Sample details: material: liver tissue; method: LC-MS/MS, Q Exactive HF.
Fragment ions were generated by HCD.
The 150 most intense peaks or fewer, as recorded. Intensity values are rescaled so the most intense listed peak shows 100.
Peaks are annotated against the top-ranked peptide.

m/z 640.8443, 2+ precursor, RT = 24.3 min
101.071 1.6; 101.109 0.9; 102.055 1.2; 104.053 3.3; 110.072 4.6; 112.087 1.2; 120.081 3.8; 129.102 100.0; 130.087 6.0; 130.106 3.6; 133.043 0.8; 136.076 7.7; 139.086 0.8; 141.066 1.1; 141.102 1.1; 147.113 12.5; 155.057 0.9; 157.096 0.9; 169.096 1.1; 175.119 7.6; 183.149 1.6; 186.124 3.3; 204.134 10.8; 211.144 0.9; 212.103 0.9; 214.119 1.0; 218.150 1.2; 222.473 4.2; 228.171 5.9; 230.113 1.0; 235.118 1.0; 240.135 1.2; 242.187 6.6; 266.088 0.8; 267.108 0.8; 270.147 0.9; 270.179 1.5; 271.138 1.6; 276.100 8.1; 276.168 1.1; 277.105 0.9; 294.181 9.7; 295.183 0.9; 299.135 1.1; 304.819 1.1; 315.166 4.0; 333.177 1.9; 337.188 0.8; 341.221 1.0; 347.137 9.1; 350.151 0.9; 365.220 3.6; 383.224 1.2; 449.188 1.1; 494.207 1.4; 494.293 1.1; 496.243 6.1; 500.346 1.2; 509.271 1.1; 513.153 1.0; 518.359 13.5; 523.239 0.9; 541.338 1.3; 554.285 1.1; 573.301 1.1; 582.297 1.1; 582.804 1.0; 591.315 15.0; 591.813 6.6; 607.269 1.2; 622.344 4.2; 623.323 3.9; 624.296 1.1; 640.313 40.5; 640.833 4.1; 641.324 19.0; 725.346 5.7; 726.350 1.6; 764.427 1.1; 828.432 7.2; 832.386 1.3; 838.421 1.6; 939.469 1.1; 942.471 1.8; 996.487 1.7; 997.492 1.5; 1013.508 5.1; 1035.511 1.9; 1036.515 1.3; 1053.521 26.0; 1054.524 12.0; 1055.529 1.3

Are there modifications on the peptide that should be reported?
No modifications to list.

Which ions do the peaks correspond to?
147.11 y1, 204.13 y2, 333.18 y3, 496.24 y4, 624.30 y5, 725.35 y6, 838.42 y7, 939.47 y8, 996.49 y9, 1053.52 y10, 591.32 y11++, 228.17 b2, 129.10 y1-H2O, 130.09 y1-NH3, 186.12 y2-H2O, 315.17 y3-H2O, 607.27 y5-NH3, 1035.51 y10-H2O, 582.30 y11-H2O++, 211.14 b2-NH3, 101.07 immonium Q, 101.11 immonium K, 102.06 immonium E, 136.08 immonium Y, 130.11 y1-H2O 13C, 591.81 y11++ 13C, 726.35 y6 13C, 997.49 y9 13C, 1036.52 y10-H2O 13C, 1054.52 y10 13C, 1055.53 y10 13C2

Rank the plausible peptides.
VKGGTLTQYEGK
Conf.: 99%

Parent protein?
UTP--glucose-1-phosphate uridylyltransferase (UGP2, Q16851), residues 290 to 301.

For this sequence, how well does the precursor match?
With a calculated m/z of 640.8459, the error comes to -2.5 ppm.

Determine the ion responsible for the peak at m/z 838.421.
m/z 838.421 represents y7, namely the last 7 residues (LTQYEGK), charge 1+.

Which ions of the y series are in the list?
y1, y2, y3, y4, y5, y6, y7, y8, y9, y10 and y11.